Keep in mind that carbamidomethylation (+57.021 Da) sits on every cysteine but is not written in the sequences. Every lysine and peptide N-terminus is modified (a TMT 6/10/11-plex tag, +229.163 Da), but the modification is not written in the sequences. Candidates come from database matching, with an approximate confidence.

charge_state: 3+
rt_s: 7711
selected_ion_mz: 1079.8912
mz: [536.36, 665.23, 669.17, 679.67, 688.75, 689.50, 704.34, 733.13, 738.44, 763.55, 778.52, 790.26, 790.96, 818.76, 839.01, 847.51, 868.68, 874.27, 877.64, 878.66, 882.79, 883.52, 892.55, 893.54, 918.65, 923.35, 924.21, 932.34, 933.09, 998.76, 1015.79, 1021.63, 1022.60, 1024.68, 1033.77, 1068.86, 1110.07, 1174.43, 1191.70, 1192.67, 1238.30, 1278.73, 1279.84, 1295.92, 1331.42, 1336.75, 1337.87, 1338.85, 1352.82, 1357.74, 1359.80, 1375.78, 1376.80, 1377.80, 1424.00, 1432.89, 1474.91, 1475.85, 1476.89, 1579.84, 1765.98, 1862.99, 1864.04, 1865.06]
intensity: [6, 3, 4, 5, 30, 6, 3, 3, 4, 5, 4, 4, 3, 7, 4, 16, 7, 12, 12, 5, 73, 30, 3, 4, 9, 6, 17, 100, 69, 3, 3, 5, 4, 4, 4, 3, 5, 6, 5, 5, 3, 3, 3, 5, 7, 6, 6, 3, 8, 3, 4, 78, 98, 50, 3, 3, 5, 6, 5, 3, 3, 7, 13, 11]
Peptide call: GLQHLVSGAEDQNGGAVPSGLEENLCK [high]
Mass error: +0.5 ppm
Intensity explained: 43%
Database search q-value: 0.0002
Protein's organism: Homo sapiens
Interpreted peaks:
  536.36 y2+
  763.55 y4+
  892.55 y5+
  1191.70 y8+
  1278.73 y9+
  1375.78 y10+
  688.75 y10++
  1474.91 y11+
  778.52 b5+
  877.64 b6+
  1336.75 b11+
  733.13 b12++
  818.76 b14++
  882.79 b16++
  1862.99 b17+
  932.34 b17++
  1238.30 b23++
  1357.74 y10-H2O+
  878.66 b6+ isotope
  1192.67 y8+ isotope

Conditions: The sample was sourced from Homo sapiens. Sample conditions: run type: fraction series; strain: Jurkat; material: cells; health: T-cell acute lymphoblastic leukemia cell line; time: 4 hours; tmt channels: vehicle (DMSO) x3, ALV1 1 µM, ALV2 1 µM; fraction: 16. The digestion used trypsin. Instrument used: Orbitrap Fusion Lumos. Fragmentation used: CID. The fragment scans are low resolution (about ±0.5 m/z).